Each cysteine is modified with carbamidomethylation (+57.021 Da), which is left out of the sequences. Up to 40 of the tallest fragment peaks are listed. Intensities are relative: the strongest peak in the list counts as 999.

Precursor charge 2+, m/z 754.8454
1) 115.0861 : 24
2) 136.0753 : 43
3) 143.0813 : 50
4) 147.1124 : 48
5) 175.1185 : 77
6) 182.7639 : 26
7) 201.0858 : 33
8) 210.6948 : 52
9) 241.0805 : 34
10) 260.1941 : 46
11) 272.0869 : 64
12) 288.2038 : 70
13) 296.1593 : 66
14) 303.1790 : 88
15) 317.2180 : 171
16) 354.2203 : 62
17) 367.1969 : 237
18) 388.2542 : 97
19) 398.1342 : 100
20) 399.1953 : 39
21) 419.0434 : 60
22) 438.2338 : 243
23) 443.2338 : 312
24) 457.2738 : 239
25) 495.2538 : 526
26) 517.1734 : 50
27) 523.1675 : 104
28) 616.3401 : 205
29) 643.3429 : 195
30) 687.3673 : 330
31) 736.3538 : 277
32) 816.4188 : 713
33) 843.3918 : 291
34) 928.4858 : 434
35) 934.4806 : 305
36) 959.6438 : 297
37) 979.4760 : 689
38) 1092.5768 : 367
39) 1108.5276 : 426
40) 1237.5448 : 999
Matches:
1. AAEEEYEAALEQR | 99%
Modified residues: none | Monoisotopic mass: 1507.6791 Da | Precursor mass error: -1.9 ppm | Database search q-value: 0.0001 | Source protein: RING-type E3 ubiquitin transferase (CHLRE_09g389450v5, A0A2K3DDL6) | Observed mass: 1507.676 Da | Stretches of unproven order: A9-E11
Matched peaks: y10+ = 1237.5448, y7+ = 816.4188, y8+ = 979.4760, y9+ = 1108.5276, y6+ = 687.3673, y5+ = 616.3401, y2+ = 303.1790, y1+ = 175.1185, b2+ = 143.0813, Imm-Y = 136.0753, internal AE = 201.0858, a2+ = 115.0861

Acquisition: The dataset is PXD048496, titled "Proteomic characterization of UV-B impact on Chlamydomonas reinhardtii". Sampled organism(s): Chlamydomonas reinhardtii. The sample: material: cells, membrane-enriched pellet; treatment: control (UV-B blocked); time: 16 h; medium: High Salt Medium. The protein sample was treated with trypsin for digestion. The mass spectrometer used for acquisition was Q Exactive HF.